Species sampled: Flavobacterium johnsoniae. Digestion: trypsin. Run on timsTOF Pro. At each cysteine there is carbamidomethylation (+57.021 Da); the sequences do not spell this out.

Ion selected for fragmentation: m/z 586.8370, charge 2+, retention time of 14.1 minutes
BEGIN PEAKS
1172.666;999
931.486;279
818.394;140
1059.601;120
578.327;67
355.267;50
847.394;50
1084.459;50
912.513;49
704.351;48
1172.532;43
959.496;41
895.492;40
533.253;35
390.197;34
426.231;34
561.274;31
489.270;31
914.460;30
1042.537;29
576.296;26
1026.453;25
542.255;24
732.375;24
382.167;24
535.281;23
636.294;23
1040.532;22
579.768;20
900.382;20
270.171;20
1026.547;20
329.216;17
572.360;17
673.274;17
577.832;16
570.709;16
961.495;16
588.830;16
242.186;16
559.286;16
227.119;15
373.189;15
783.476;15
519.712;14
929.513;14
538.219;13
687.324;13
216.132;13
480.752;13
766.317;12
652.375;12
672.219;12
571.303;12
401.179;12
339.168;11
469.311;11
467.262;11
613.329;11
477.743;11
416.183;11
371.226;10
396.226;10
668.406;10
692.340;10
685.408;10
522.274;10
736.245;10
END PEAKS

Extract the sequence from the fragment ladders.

At charge 2+, a precursor m/z of 586.8370 gives a neutral mass of 1171.659 Da.

We read the y series from the C-terminus, starting from water plus a proton (19.018):
y ion 390.197: +371.179 = an unresolved gap
y ion 489.270: +99.073 = V
y ion 576.296: +87.026 = S
y ion 704.351: +128.055 = Q
y ion 818.394: +114.043 = N
y ion 931.486: +113.092 = L/I
Spacing between the final y ion and MH+: 241.18 = a mass that would fit K + L/I

b fragments, read from the N-terminus, starting with one proton (1.007):
b2 242.186: +241.179 = a mass that would fit K + L/I
b3 355.267: +113.081 = L/I
b4 469.311: +114.044 = N
b ion 783.476: +314.165 = a mass that would fit K + W
b ion 912.513: +129.037 = E
b ion 1026.547: +114.034 = N
Last b ion to whole peptide (MH+, less water): 128.11 = K

So far the sequence reads [241.179 Da]LNQSVENK, with masses in place of the unread parts. Each L may be isoleucine.

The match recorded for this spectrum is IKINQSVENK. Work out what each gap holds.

Gap 241.179 -> IK (241.179)
Calculated mass 1171.656 Da; observed 1171.659 Da.

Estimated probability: 0.99
Annotated peaks: 1172.666 is precursor | 931.486 is y8 | 818.394 is y7 | 578.327 is precursor-NH3²⁺ | 355.267 is b3 | 912.513 is b8 | 704.351 is y6 | 895.492 is b8-NH3 | 390.197 is y3 | 489.270 is y4 | 914.460 is y8-NH3 | 1042.537 is y9-NH3 | 576.296 is y5 | 1026.547 is b9 | 577.832 is precursor-H2O²⁺ | 242.186 is b2 | 783.476 is b7 | 687.324 is y6-NH3 | 469.311 is b4